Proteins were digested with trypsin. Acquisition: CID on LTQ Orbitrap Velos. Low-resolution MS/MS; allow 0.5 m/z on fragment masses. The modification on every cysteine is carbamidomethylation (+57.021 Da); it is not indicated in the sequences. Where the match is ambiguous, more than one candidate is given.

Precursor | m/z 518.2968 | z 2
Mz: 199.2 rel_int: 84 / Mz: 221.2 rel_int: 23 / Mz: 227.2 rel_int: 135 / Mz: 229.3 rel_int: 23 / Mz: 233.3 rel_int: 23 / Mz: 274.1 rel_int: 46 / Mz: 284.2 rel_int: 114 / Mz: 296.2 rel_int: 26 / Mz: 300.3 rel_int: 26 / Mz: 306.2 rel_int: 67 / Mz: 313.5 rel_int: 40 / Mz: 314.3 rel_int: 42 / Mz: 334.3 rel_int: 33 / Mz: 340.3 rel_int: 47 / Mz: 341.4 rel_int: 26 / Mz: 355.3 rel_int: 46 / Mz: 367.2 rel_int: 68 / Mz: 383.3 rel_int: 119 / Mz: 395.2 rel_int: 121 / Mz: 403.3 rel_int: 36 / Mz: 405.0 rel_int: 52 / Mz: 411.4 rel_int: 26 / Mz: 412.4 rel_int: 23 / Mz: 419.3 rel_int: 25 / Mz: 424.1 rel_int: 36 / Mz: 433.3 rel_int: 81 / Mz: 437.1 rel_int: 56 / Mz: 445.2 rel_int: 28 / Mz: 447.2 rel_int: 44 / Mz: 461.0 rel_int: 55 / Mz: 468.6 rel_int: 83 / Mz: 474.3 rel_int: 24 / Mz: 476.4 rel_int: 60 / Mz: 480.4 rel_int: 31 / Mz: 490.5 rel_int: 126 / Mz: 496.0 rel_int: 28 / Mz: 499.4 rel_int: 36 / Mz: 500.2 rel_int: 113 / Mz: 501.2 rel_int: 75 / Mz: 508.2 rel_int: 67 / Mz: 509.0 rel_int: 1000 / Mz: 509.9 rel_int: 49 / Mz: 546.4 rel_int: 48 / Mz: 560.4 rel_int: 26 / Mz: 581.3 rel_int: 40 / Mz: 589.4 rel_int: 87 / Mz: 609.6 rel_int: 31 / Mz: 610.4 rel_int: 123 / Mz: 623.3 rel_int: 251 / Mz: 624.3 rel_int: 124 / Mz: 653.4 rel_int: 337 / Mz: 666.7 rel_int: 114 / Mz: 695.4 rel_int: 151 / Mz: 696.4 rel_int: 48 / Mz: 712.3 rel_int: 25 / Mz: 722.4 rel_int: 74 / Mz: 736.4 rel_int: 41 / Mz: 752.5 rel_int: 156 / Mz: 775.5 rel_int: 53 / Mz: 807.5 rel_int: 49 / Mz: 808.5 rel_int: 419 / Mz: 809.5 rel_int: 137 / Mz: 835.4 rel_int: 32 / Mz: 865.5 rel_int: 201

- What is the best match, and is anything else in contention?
  AVLVYSLDR
Reliability: 0.99
Other possibilities: none in contention

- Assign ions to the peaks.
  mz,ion
284.2,b3
355.3,a4
383.3,b4
403.3,y3
433.3,y7^2+
490.5,y4
509.0,precursor-18^2+
546.4,b5
653.4,y5
752.5,y6
865.5,y7

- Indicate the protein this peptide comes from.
  Valine--tRNA ligase (valS, Q1D3Z2), residues 722 to 730.

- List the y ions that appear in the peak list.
  y3, y4, y5, y6 and y7.

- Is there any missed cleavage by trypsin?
  Zero missed sites.

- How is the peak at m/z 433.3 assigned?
  m/z 433.3 is y7^2+: the last 7 residues (LVYSLDR), charge 2+.